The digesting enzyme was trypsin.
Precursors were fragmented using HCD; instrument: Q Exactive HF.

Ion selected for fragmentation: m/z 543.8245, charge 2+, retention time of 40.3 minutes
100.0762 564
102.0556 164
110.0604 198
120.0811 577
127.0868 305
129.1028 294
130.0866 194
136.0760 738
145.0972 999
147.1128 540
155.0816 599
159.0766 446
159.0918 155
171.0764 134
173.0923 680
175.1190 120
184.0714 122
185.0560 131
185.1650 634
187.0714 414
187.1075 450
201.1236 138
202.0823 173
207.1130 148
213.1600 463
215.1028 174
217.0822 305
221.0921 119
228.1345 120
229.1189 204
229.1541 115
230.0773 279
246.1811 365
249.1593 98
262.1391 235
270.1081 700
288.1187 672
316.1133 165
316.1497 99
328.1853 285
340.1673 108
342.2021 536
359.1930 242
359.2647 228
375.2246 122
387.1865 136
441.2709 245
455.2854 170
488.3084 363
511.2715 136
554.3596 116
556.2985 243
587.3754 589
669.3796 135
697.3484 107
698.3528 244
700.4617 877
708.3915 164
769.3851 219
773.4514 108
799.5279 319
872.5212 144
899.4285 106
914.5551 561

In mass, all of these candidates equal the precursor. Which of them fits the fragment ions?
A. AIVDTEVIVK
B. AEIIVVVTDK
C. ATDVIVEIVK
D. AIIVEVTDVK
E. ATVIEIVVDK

C.

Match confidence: very high
Peak assignments: 102.0556: imm(E) | 129.1028: y1-H2O | 130.0866: y1-NH3 | 145.0972: a2 | 147.1128: y1 | 155.0816: b2-H2O | 173.0923: b2 | 185.1650: int. VI-CO | 187.1075: int. DV-CO | 201.1236: int. VE-CO | 213.1600: int. VI | 215.1028: int. DV | 217.0822: int. TD | 229.1189: int. VE | 229.1541: y2-NH3 | 246.1811: y2 | 270.1081: b3-H2O | 288.1187: b3 | 316.1497: int. TDV | 328.1853: int. DVI | 342.2021: int. IVE | 359.1930: a4 | 359.2647: y3 | 387.1865: b4 | 441.2709: int. VIVE | 455.2854: int. IVEI | 488.3084: y4 | 587.3754: y5 | 700.4617: y6 | 799.5279: y7 | 914.5551: y8